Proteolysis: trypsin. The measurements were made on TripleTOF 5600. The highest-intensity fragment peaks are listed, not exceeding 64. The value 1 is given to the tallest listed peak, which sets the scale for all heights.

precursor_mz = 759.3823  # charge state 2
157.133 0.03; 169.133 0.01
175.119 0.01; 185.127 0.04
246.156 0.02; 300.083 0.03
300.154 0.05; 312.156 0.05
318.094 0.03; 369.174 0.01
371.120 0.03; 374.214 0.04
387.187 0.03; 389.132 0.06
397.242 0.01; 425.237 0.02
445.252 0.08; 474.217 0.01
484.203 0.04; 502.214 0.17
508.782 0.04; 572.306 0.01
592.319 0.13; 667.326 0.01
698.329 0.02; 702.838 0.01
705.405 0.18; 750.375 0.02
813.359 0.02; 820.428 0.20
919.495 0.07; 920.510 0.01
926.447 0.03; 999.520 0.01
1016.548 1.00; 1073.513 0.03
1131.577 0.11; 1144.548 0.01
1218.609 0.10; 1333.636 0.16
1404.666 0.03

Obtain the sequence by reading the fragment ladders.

A neutral mass of 1516.750 Da follows from the precursor at m/z 759.3823 with charge 2+.

The y ladder begins at 19.018 (water plus a proton) and is read from the C-terminus:
y1 175.119: +156.101 = R
y2 246.156: +71.037 = A
y3 374.214: +128.058 = Q
y4 445.252: +71.038 = A
y5 592.319: +147.067 = F
y6 705.405: +113.086 = L/I
y7 820.428: +115.023 = D
y8 919.495: +99.067 = V
y9 1016.548: +97.053 = P
y10 1131.577: +115.029 = D
y11 1218.609: +87.032 = S
y12 1333.636: +115.027 = D
y13 1404.666: +71.030 = A
Remaining mass between the last y ion and MH+: 113.09 = L/I

b series (read from the N-terminus; start 1.007, a proton):
b2 185.127: +184.120 = perhaps A + L/I (order unknown)
b3 300.154: +115.027 = D
b4 387.187: +87.033 = S
b5 502.214: +115.027 = D
b7 698.329: +196.115 = perhaps P + V (order unknown)
b8 813.359: +115.030 = D
b9 926.447: +113.088 = L/I
b10 1073.513: +147.066 = F
b11 1144.548: +71.035 = A
(MH+ - H2O) less the final b ion: 355.20 = an unresolved gap

IADSDPVDLFAQAR matches; calculated mass 1516.752 Da. These steps cannot tell L from I.

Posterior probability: 0.99
Peak labels:
1016.548  y9
820.428  y7
705.405  y6
502.214  b5
1333.636  y12
592.319  y5
1131.577  y10
1218.609  y11
445.252  y4
919.495  y8
389.132  int. ADSD
312.156  int. DPV
300.154  b3
484.203  b5-18
185.127  b2
508.782  y9^2
374.214  y3
1404.666  y13
157.133  a2
387.187  b4
318.094  int. DSD
1073.513  b10
300.083  int. DSD-18
926.447  b9
813.359  b8
750.375  precursor-18^2
698.329  b7
246.156  y2
425.237  int. PVDL
999.520  y9-17
1144.548  b11
175.119  y1
667.326  y12^2
474.217  a5
702.838  y13^2
572.306  int. PVDLF
369.174  b4-18